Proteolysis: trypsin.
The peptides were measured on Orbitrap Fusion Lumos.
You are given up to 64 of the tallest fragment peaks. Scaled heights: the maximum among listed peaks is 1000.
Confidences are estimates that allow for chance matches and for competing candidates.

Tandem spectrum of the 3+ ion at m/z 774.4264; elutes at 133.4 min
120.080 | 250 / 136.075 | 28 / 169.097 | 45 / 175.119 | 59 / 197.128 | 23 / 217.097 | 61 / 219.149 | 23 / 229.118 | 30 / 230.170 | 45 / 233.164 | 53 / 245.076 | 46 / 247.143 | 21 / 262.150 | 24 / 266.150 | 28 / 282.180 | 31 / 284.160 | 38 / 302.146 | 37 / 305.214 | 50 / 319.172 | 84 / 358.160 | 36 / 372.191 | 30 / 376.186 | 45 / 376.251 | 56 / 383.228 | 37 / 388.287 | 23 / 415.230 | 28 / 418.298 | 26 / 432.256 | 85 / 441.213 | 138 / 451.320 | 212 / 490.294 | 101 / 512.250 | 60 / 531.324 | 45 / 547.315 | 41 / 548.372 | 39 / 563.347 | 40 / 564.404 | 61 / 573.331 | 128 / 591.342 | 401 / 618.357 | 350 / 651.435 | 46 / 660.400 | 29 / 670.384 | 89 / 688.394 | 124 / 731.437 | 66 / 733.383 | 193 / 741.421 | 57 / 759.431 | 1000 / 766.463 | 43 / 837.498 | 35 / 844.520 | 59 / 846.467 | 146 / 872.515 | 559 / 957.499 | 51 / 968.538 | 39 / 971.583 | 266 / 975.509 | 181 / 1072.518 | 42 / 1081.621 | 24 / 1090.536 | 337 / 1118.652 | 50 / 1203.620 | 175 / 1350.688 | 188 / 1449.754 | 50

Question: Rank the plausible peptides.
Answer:
1. (+304.21)-ANTPALVFLDEIDSVLGSR, high

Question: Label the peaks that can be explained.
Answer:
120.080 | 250 Imm-F / 136.075 | 28 unassigned / 169.097 | 45 PA internal / 175.119 | 59 y1 / 197.128 | 23 unassigned / 217.097 | 61 unassigned / 219.149 | 23 VF-CO internal / 229.118 | 30 LD internal / 230.170 | 45 unassigned / 233.164 | 53 unassigned / 245.076 | 46 DE internal / 247.143 | 21 VF internal / 262.150 | 24 y2 / 266.150 | 28 unassigned / 282.180 | 31 PAL internal / 284.160 | 38 unassigned / 302.146 | 37 y3-NH3 / 305.214 | 50 intact tag / 319.172 | 84 y3 / 358.160 | 36 LDE internal / 372.191 | 30 unassigned / 376.186 | 45 FLD internal / 376.251 | 56 b1 / 383.228 | 37 TPAL internal / 388.287 | 23 unassigned / 415.230 | 28 y4-NH3 / 418.298 | 26 unassigned / 432.256 | 85 y4 / 441.213 | 138 unassigned / 451.320 | 212 unassigned / 490.294 | 101 b2 / 512.250 | 60 unassigned / 531.324 | 45 y5 / 547.315 | 41 unassigned / 548.372 | 39 unassigned / 563.347 | 40 a3 / 564.404 | 61 unassigned / 573.331 | 128 b3-H2O / 591.342 | 401 b3 / 618.357 | 350 y6 / 651.435 | 46 unassigned / 660.400 | 29 a4 / 670.384 | 89 b4-H2O / 688.394 | 124 b4 / 731.437 | 66 a5 / 733.383 | 193 y7 / 741.421 | 57 b5-H2O / 759.431 | 1000 b5 / 766.463 | 43 unassigned / 837.498 | 35 unassigned / 844.520 | 59 a6 / 846.467 | 146 y8 / 872.515 | 559 b6 / 957.499 | 51 y9-H2O / 968.538 | 39 unassigned / 971.583 | 266 b7 / 975.509 | 181 y9 / 1072.518 | 42 y10-H2O / 1081.621 | 24 unassigned / 1090.536 | 337 y10 / 1118.652 | 50 b8 / 1203.620 | 175 y11 / 1350.688 | 188 y12 / 1449.754 | 50 y13

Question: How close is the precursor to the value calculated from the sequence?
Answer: Taking 774.4272 as the calculated m/z, the error equals -1.1 ppm.